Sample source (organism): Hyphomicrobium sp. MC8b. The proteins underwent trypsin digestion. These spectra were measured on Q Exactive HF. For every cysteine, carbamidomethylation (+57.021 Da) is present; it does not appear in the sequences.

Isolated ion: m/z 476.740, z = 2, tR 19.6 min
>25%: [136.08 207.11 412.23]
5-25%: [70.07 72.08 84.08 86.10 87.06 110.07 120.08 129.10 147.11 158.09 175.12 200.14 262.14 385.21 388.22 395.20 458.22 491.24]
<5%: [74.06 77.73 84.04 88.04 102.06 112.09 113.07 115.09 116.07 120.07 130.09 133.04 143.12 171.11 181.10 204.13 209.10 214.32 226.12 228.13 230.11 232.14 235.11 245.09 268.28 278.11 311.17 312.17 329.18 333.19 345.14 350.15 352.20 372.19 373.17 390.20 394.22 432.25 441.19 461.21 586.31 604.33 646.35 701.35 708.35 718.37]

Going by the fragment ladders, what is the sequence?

The precursor has m/z 476.740 and charge 2+, which gives a neutral mass of 951.465 Da.

y series (read from the C-terminus; start 19.018, water plus a proton):
y1 147.11: +128.09 = K
y2 262.14: +115.03 = D
y3 390.20: +128.06 = Q
y4 491.24: +101.04 = T
y5 604.33: +113.09 = L/I
y6 718.37: +114.04 = N
Spacing between the final y ion and MH+: 234.10 = a gap, perhaps A + Y, or F + S, or H + P

So far the sequence reads [234.10]NLTQDK, with masses in place of the unread parts. Each L may be isoleucine.

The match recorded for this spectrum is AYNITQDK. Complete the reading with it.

234.10 Da is AY, whose residues add up to 234.100.
Peptide mass: 951.466 Da (calculated).

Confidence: 99%
Fragment matches:
- 136.08: immonium Y
- 207.11: a2
- 129.10: y1-H2O
- 84.08: immonium K-NH3
- 147.11: y1
- 86.10: immonium L/I
- 491.24: y4
- 87.06: immonium N
- 262.14: y2
- 235.11: b2
- 718.37: y6
- 345.14: int(TQD)
- 373.17: y3-NH3
- 701.35: y6-NH3
- 84.04: immonium Q-NH3
- 604.33: y5
- 390.20: y3
- 130.09: y1-NH3
- 74.06: immonium T
- 372.19: y3-H2O
- 88.04: immonium D